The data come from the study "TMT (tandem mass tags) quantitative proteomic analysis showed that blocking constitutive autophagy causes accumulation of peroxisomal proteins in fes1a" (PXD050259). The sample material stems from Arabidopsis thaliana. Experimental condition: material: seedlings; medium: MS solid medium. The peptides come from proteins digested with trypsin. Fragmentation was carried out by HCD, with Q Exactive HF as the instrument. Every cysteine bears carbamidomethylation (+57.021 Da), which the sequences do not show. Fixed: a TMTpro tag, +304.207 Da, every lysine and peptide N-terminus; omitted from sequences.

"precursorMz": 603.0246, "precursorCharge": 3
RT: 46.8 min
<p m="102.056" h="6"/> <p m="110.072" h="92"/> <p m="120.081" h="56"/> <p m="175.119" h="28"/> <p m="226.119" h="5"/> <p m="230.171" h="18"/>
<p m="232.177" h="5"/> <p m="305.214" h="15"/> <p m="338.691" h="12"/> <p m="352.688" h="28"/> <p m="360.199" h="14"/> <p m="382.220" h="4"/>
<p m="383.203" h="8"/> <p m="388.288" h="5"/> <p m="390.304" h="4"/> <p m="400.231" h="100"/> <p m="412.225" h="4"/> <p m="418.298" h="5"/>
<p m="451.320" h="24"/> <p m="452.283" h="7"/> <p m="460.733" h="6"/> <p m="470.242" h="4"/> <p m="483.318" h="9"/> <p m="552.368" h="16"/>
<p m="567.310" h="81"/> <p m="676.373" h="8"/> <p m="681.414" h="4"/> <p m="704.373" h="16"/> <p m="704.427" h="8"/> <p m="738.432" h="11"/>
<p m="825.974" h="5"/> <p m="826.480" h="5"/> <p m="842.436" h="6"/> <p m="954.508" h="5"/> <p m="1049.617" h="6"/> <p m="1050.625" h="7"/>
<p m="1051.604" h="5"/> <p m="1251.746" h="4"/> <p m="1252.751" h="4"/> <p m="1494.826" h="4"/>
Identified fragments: y1+ +R at 175.119 | y3+ +PQ at 400.231 | y7+ at 842.436 | b1+ +I at 418.298 | b3++ +KD at 483.318 | b7++ at 704.427 | y3-H2O+ at 382.220 | y3-NH3+ at 383.203 | a1+ at 390.304 | E immonium at 102.056 | tag ion at 305.214
Candidates: {"IKDVVEDPQR": 0.90}
Mods: only the fixed ones
Precursor mass error: +1.3 ppm
Intensity explained: 30%
Cleavages seen: 4 of 9
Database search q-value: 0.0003
Precursor neutral mass: 1806.052 Da
Residues whose order the peaks leave open: K2-D3, V4-D7, P8-Q9
Another precursor seems to contribute: FDHFSEGETK, charge 3, m/z 602.32; its peaks: y1+ at 451.320 | y2+ at 552.368 | b2+ at 567.310 | y3+ at 681.414 | b3+ at 704.373 | y4+ at 738.432 | y6+ at 954.508